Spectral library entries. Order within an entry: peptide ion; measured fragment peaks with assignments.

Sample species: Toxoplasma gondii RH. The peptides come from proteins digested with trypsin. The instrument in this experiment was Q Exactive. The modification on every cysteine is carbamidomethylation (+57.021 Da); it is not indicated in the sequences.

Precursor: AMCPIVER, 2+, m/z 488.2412
104.053 / 11 "imm. M"
110.072 / 27
116.017 / 17
120.081 / 48
127.087 / 332
129.102 / 88
133.043 / 653 "imm. C(cam)"
149.074 / 31
175.090 / 347 "a2+"
175.119 / 146 "y1+"
183.149 / 40 "internal PI-CO"
203.085 / 140 "b2+"
211.144 / 37 "internal PI"
213.069 / 16
220.112 / 51
230.096 / 16
233.165 / 13
241.063 / 27
272.107 / 16
292.079 / 38 "internal MC"
297.176 / 61
297.673 / 13
304.162 / 55 "y2+"
307.187 / 108 "y5++"
310.212 / 15 "internal PIV"
311.171 / 37
335.121 / 15 "a3+"
363.116 / 108 "b3+"
371.173 / 54 "internal CPI"
378.197 / 151 "y6-H2O++"
387.202 / 208 "y6++"
403.229 / 123 "y3+"
516.314 / 122 "y4+"
534.265 / 14
592.335 / 16
596.338 / 33 "y5-NH3+"
613.366 / 999 "y5+"
621.331 / 32
648.375 / 16
662.359 / 27
746.433 / 73
756.370 / 15 "y6-NH3+"
773.395 / 414 "y6+"
Confidence in the match: almost certain, 99%

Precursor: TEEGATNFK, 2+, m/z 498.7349
101.071 / 56
102.055 / 100 "imm. E"
120.081 / 28 "imm. F"
129.102 / 122 "y1-H2O+"
130.050 / 33
130.086 / 28 "y1-NH3+"
136.076 / 31
140.071 / 170
141.065 / 66
143.118 / 48
145.061 / 37
147.113 / 79 "y1+"
159.077 / 130 "internal EG-CO"
168.065 / 165
169.097 / 136
170.045 / 43
175.119 / 44
185.092 / 156
187.071 / 208 "internal EG"
187.107 / 143
201.123 / 28
203.103 / 999 "a2+"
213.088 / 78 "b2-H2O+"
215.102 / 204
216.099 / 33 "internal TN"
231.097 / 620 "b2+"
241.081 / 48
274.102 / 43
294.181 / 116 "y2+"
302.098 / 86
303.214 / 113
323.135 / 31
341.146 / 42
347.168 / 40
371.119 / 40
389.131 / 81
391.197 / 44 "y3-NH3+"
408.222 / 103 "y3+"
455.189 / 33
475.263 / 171
490.288 / 30
509.272 / 160 "y4+"
528.322 / 30
546.251 / 152
580.309 / 53 "y5+"
590.289 / 193
602.264 / 28
603.765 / 51
604.267 / 57
637.330 / 375 "y6+"
639.287 / 100
641.409 / 39
688.290 / 31
696.798 / 67
697.296 / 72
703.371 / 84
748.360 / 183 "y7-H2O+"
754.492 / 32
766.371 / 669 "y7+"
818.403 / 115
877.388 / 36
895.414 / 56 "y8+"
947.436 / 28
1004.465 / 55
Confidence in the match: almost certain, 99%

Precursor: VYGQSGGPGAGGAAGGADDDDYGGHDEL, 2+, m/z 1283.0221
136.075 / 733 "imm. Y"
186.087 / 188 "internal GQ"
235.143 / 709 "a2+"
263.138 / 724 "b2+"
273.118 / 213 "internal GQS"
320.160 / 240 "b3+"
337.187 / 350
340.161 / 216 "internal PGAGG"
349.150 / 591 "internal YGQ"
367.134 / 217 "internal GGHD"
409.182 / 204
448.221 / 251 "b4+"
490.230 / 173
496.175 / 212
513.230 / 480 "y4+"
535.249 / 187 "b5+"
570.254 / 397 "y5+"
594.264 / 237
604.276 / 268
612.276 / 263
621.294 / 179 "a7+"
627.271 / 922 "y6+"
631.278 / 218 "b7-H2O+"
632.269 / 287 "b7-NH3+"
649.290 / 297 "b7+"
786.347 / 173 "b9-NH3+"
790.333 / 740 "y7+"
803.363 / 185 "b9+"
856.393 / 280 "b10-H2O+"
857.388 / 293 "b10-NH3+"
874.404 / 485 "b10+"
905.356 / 454 "y8+"
931.416 / 180 "b11+"
958.877 / 597 "y21++"
987.387 / 240 "y22++"
987.884 / 379 "y22++ iso1"
988.417 / 177
1015.885 / 179 "y23++"
1020.381 / 354 "y9+"
1059.460 / 211
1059.926 / 272
1060.491 / 238
1112.503 / 185 "b14-H2O+"
1130.514 / 249 "b14+"
1135.412 / 384 "y10+"
1143.952 / 241 "b26-H2O++"
1151.948 / 220 "y26++"
1152.458 / 599
1250.443 / 378 "y11+"
1265.495 / 174
1273.999 / 169 "precursor-H2O++"
1274.518 / 478 "precursor-NH3++"
1321.465 / 211 "y12+"
1378.499 / 398 "y13+"
1435.518 / 999 "y14+"
1506.558 / 640 "y15+"
1578.564 / 241
1634.610 / 274 "y17+"
1691.642 / 748 "y18+"
1692.635 / 866 "y18+ iso1"
1763.662 / 200
1916.764 / 259 "y21+"
1917.750 / 420
2031.766 / 205
Confidence in the match: almost certain, 99%

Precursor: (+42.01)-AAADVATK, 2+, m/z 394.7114
101.071 / 60
110.071 / 238
114.056 / 258 "b1+"
115.087 / 222
120.081 / 268
129.102 / 345 "y1-H2O+"
130.086 / 75 "y1-NH3+"
136.075 / 296
143.082 / 203
147.113 / 194 "y1+"
175.119 / 396
183.014 / 150
185.092 / 351 "b2+"
185.165 / 670
187.108 / 74
187.144 / 552
210.025 / 196
213.160 / 164
215.102 / 57
215.138 / 65
248.159 / 296 "y2+"
258.107 / 59 "internal AAD"
288.203 / 66
319.198 / 188 "y3+"
321.682 / 59
418.265 / 208 "y4+"
444.293 / 134
533.292 / 383 "y5+"
573.336 / 371
574.331 / 999
586.333 / 69
604.332 / 438 "y6+"
675.366 / 350 "y7+"
687.409 / 166
Confidence in the match: almost certain, 99%